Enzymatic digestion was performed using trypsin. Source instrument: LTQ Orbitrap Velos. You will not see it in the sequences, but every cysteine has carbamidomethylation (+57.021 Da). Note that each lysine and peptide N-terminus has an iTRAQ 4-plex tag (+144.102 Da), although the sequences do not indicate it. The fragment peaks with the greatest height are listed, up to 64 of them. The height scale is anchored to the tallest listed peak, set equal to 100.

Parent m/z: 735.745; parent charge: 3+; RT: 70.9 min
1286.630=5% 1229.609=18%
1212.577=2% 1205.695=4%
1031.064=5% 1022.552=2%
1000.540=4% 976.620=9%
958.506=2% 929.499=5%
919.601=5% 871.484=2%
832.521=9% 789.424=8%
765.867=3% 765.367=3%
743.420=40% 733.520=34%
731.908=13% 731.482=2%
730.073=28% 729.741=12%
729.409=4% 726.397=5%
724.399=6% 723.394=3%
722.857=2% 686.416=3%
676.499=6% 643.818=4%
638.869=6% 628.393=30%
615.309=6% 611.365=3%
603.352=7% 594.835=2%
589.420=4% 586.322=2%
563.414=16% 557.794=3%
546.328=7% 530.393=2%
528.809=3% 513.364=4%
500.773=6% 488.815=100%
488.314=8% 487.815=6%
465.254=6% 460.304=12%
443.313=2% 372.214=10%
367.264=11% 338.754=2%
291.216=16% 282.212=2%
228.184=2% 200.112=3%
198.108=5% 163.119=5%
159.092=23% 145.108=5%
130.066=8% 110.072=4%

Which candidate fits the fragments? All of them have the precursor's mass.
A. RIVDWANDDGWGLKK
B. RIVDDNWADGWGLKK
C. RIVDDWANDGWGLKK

Candidate C. The number of matched b and y ions is 21 for A, 24 for B and 31 for C.

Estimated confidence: secure, 99%
Ions assigned: 291.216 [y1], 563.414 [y2], 282.212 [y2^2+], 676.499 [y3], 338.754 [y3^2+], 733.520 [y4], 367.264 [y4^2+], 919.601 [y5], 460.304 [y5^2+], 976.620 [y6], 488.815 [y6^2+], 546.328 [y7^2+], 1205.695 [y8], 603.352 [y8^2+], 638.869 [y9^2+], 731.908 [y10^2+], 789.424 [y11^2+], 513.364 [b3], 628.393 [b4], 743.420 [b5], 372.214 [b5^2+], 929.499 [b6], 465.254 [b6^2+], 1000.540 [b7], 500.773 [b7^2+], 557.794 [b8^2+], 1229.609 [b9], 615.309 [b9^2+], 1286.630 [b10], 643.818 [b10^2+], 765.367 [b12^2+], 594.835 [y8-17^2+], 723.394 [y10-17^2+], 611.365 [b4-17], 726.397 [b5-17], 1212.577 [b9-17], 729.741 [p-18^3+], 730.073 [p-17^3+], 443.313 [int GLK], 159.092 [immonium W], 145.108 [intact tag], 765.867 [b12^2+ iso1]